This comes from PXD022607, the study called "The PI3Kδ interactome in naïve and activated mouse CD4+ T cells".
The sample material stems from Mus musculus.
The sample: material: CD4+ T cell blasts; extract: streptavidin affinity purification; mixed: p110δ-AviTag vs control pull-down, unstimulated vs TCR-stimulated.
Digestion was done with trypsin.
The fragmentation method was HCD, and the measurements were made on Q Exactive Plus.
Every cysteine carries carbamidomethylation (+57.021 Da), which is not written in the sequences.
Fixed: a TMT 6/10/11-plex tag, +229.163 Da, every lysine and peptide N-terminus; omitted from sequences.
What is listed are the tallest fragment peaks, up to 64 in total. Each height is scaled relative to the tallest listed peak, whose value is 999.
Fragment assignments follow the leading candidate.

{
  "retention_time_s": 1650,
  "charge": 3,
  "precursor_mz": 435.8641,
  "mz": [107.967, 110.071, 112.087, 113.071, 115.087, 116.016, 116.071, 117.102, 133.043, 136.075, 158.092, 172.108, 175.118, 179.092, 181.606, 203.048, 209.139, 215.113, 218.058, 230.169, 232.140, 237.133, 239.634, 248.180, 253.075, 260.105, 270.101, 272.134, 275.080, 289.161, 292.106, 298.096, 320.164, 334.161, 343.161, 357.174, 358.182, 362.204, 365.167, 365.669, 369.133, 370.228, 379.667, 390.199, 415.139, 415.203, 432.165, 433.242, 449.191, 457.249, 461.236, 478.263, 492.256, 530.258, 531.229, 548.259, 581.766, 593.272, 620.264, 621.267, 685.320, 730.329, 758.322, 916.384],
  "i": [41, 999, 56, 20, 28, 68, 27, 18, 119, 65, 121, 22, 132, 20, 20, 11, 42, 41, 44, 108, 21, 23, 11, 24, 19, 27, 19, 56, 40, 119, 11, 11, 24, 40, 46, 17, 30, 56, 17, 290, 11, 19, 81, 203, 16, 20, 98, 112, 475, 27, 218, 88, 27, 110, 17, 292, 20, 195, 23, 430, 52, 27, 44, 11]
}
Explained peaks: [(110.071, "imm H"), (112.087, "imm R-NH3"), (133.043, "imm C(cam)"), (158.092, "y1-NH3"), (175.118, "y1"), (209.139, "int. HV-CO"), (215.113, "y2-NH3"), (218.058, "int. CG"), (230.169, "tag ion"), (232.140, "y2"), (237.133, "int. HV"), (260.105, "int. VC"), (270.101, "int. CH-CO"), (272.134, "y3-NH3"), (275.080, "int. CGG"), (289.161, "y3"), (298.096, "int. CH"), (343.161, "y6^2"), (362.204, "a1"), (369.133, "int. ACH"), (379.667, "b4^2"), (390.199, "b1"), (432.165, "y4-NH3"), (433.242, "a2"), (449.191, "y4"), (461.236, "b2"), (531.229, "y5-NH3"), (548.259, "y5"), (593.272, "a3"), (621.267, "b3"), (685.320, "y6"), (730.329, "a4"), (758.322, "b4"), (916.384, "y8")]
Top candidate: CACHVCGGR
Probability: 99%
Also possible: none in contention
Modified residues: only the fixed ones; Chemical formula: C47[13C]4H85N18[15N]O15S3; Monoisotopic mass: 1304.5739 Da; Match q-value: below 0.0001; Source protein: E3 ubiquitin-protein ligase UHRF1 (Uhrf1, Q8VDF2); Protein's organism: Mus musculus; Order not shown by the fragments: none